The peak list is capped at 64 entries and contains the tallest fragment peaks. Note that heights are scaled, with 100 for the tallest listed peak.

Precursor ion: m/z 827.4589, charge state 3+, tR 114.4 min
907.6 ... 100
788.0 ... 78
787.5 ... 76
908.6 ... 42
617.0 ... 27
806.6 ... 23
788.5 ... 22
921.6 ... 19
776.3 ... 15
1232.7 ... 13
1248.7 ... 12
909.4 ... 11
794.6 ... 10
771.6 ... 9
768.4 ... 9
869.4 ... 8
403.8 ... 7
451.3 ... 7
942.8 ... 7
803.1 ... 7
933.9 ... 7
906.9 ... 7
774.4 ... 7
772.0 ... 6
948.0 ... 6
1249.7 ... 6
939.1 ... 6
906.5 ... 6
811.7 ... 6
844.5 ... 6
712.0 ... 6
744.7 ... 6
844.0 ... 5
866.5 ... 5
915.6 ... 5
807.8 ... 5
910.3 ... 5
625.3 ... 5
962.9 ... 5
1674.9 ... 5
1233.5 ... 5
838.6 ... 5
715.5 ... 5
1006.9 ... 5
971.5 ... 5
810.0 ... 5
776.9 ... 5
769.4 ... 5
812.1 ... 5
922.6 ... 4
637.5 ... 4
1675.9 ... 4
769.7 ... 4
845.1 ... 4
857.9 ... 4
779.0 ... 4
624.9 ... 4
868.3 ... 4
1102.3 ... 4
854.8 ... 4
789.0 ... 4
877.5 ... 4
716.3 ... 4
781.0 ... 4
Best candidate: [+304.2071]-ADVGFLPPFPTLDPEEK[+304.2071]
Posterior probability: 0.90
Mods: a TMTpro tag on the N-terminus and a TMTpro tag on K17
Monoisotopic mass: 2479.3496 Da
Backbone bonds with an ion: 6 of 16
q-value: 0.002
Order not shown by the fragments: A1-F5, P7-F9, P10-L12, P14-E16
Fragment matches: 403.8: y4^2+, 451.3: y1, 617.0: y8^2+, 624.9: b9^2+, 771.6: b12-18^2+, 787.5: y11^2+, 794.6: b5, 806.6: y4, 844.0: y12^2+, 877.5: b14-18^2+, 907.6: b6, 908.6: b6 13C, 921.6: y5, 922.6: y5 13C, 1232.7: y8, 1233.5: y8 13C, 1248.7: b9, 1249.7: b9 13C, 1674.9: b13, 1675.9: b13 13C

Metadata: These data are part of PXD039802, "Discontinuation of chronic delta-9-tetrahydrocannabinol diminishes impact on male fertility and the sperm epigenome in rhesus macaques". The analysed material came from Macaca mulatta. Sample details: run type: fraction series; material: seminal fluid; mixed conditions: pre-THC, moderate THC, heavy THC and post-discontinuation samples plus pooled reference. Proteins were subjected to digestion with trypsin. These spectra were measured on Orbitrap Fusion. Fragment m/z values are accurate only to about 0.5.